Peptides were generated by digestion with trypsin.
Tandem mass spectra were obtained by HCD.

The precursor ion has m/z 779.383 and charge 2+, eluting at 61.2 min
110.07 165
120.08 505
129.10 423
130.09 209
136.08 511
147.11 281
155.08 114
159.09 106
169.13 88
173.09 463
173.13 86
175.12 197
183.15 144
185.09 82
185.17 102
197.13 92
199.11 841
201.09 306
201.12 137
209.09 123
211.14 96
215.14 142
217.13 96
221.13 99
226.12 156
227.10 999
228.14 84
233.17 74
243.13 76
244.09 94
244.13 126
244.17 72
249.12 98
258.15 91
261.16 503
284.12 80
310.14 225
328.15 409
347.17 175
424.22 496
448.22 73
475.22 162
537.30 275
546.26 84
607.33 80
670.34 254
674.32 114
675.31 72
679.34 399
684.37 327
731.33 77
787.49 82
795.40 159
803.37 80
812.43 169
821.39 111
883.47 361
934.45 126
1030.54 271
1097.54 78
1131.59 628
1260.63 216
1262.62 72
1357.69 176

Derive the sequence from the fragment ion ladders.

The precursor sits at m/z 779.383 with charge 2+, so the neutral mass is 1556.751 Da.

The y series is read from the C-terminus and starts from water plus a proton (19.018):
y1 147.11: +128.09 = K
y2 261.16: +114.05 = N
y3 424.22: +163.06 = Y
y4 537.30: +113.08 = L/I
y5 684.37: +147.07 = F
y6 812.43: +128.06 = Q
y7 883.47: +71.04 = A
y8 1030.54: +147.07 = F
y9 1131.59: +101.05 = T
y10 1260.63: +129.04 = E
y11 1357.69: +97.06 = P
From the final y ion to the whole peptide (MH+): 200.07 = a gap that fits A + E (order open)

That gives [gap 200.07]PETFAQFLYNK; these steps do not settle the rest. Any L could be I.

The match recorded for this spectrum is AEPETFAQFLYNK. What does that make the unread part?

200.07: AE, 200.080 by calculation
Its calculated mass is 1556.751 Da, and the precursor gives 1556.751.

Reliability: 99%
Fragment ions:
147.11: y1 +K
261.16: y2 +N
424.22: y3 +Y
537.30: y4 +L
684.37: y5 +F
812.43: y6 +Q
883.47: y7 +A
1030.54: y8 +F
1131.59: y9 +T
1260.63: y10 +E
1357.69: y11 +P
679.34: y11^2
201.09: b2 +AE
129.10: y1-H2O
130.09: y1-NH3
244.13: y2-NH3
795.40: y6-NH3
670.34: y11-H2O^2
173.09: a2
199.11: internal-EP-CO
209.09: internal-EP-H2O
221.13: internal-TF-CO
227.10: internal-EP
249.12: internal-TF
310.14: internal-PET-H2O
328.15: internal-PET
347.17: internal-FAQ
448.22: internal-TFAQ
475.22: internal-PETF
546.26: internal-PETFA
674.32: internal-PETFAQ
120.08: F immonium
136.08: Y immonium